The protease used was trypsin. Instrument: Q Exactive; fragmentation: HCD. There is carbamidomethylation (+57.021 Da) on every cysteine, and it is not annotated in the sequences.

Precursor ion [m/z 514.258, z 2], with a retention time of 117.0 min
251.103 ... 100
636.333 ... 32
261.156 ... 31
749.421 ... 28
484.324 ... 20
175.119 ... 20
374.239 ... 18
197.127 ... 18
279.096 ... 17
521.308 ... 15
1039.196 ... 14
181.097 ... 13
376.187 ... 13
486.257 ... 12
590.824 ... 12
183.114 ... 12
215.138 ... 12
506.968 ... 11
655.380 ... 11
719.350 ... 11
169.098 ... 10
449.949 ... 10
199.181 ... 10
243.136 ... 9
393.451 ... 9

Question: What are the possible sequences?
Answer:
- DYIDFLNK | 99%

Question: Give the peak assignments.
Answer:
ion	m/z
y_2	261.156
y_3	374.239
y_4	521.308
y_5	636.333
y_6	749.421
b_2	279.096
a_2	251.103
internal IDF	376.187

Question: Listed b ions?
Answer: b2.

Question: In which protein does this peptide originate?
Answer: Probable inorganic carbon transporter subunit DabA (dabA, O67026), residues 64 to 71.

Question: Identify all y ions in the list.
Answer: y2, y3, y4, y5 and y6.